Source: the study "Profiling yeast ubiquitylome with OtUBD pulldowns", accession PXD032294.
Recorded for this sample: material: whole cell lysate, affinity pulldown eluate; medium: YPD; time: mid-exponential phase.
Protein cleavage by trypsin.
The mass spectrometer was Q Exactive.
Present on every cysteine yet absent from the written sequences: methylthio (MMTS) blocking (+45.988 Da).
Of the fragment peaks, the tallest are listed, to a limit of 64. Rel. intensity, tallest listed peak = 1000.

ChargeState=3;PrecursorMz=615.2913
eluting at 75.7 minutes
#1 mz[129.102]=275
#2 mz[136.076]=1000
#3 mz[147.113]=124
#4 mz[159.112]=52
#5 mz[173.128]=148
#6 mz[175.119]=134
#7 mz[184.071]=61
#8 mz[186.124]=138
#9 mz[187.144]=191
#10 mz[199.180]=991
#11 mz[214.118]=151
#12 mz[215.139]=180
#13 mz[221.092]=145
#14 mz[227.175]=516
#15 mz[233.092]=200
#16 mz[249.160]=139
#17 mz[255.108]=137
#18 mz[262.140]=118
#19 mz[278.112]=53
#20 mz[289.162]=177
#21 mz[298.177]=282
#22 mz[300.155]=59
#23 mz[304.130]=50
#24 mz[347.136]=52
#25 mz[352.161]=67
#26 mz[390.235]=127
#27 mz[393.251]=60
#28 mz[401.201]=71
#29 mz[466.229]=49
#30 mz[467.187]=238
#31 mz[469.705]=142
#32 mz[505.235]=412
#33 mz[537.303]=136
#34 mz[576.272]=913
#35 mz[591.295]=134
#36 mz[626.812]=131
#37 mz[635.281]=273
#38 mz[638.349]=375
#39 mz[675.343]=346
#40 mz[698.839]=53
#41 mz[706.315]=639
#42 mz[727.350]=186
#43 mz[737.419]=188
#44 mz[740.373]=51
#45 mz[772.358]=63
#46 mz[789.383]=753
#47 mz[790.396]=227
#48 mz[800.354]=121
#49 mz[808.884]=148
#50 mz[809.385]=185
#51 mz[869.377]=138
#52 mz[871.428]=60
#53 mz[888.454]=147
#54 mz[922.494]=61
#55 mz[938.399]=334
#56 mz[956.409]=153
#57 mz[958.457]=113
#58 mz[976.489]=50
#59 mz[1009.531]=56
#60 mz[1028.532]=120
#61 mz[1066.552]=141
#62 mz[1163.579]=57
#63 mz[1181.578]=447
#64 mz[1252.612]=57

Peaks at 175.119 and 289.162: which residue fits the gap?
With a residue mass of 114.043, asparagine (N) matches the gap of 114.043.

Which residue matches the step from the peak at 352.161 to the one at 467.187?
Between the peaks lies a gap of 115.026, matching aspartate (D), for which the residue mass is 115.027.

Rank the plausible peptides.
N(deam)HVDPAAYSVNVASENR (98%)

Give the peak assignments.
175.119 = y1; 289.162 = y2; 505.235 = y4; 576.272 = y5; 675.343 = y6; 789.383 = y7; 888.454 = y8; 352.161 = b3; 467.187 = b4; 635.281 = b6; 706.315 = b7; 869.377 = b8; 956.409 = b9; 772.358 = y7-17; 871.428 = y8-17; 958.457 = y9-17; 938.399 = b9-18; 469.705 = b9-18^2; 186.124 = int(VN-28); 214.118 = int(VN); 136.076 = imm(Y)

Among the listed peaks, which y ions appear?
y1, y2, y4, y5, y6, y7 and y8.